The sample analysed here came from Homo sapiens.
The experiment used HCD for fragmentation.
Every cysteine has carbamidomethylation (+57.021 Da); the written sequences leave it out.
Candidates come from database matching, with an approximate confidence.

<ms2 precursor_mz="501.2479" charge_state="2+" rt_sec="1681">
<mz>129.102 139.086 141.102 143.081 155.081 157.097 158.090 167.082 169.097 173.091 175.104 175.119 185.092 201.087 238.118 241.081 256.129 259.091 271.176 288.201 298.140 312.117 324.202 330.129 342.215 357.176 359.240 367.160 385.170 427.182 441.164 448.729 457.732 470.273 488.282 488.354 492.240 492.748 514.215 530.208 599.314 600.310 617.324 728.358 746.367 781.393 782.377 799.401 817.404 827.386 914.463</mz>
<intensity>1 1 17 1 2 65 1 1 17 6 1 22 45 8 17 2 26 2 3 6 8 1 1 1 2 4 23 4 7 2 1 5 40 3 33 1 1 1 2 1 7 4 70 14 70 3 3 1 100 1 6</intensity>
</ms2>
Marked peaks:
y1: 175.119
y2: 288.201
y3: 359.240
y4: 488.282
y5: 617.324
y6: 746.367
y7: 817.404
y8: 914.463
y8^2+: 457.732
b2: 185.092
b3: 256.129
b4: 385.170
b5: 514.215
y1-NH3: 158.090
y2-NH3: 271.176
y3-NH3: 342.215
y4-H2O: 470.273
y5-H2O: 599.314
y6-H2O: 728.358
y8-H2O^2+: 448.729
b2-H2O: 167.082
b3-H2O: 238.118
b4-H2O: 367.160
a2: 157.097
a4: 357.176
prec-H2O^2+: 492.240
int. PA-CO: 141.102
int. PA: 169.097
int. AE-CO: 173.091
int. AE: 201.087
int. EE-H2O: 241.081
int. EE: 259.091
int. PAE: 298.140
int. AEE-H2O: 312.117
int. AEE: 330.129
int. PAEE: 427.182
First choice: SPAEEEALR
Est. probability: 99%
Formula: C41H68N12O17
Mass error: -1.3 ppm
Bonds covered: 8 of 8
Protein: 4-hydroxy-2-oxoglutarate aldolase, mitochondrial (HOGA1, Q86XE5)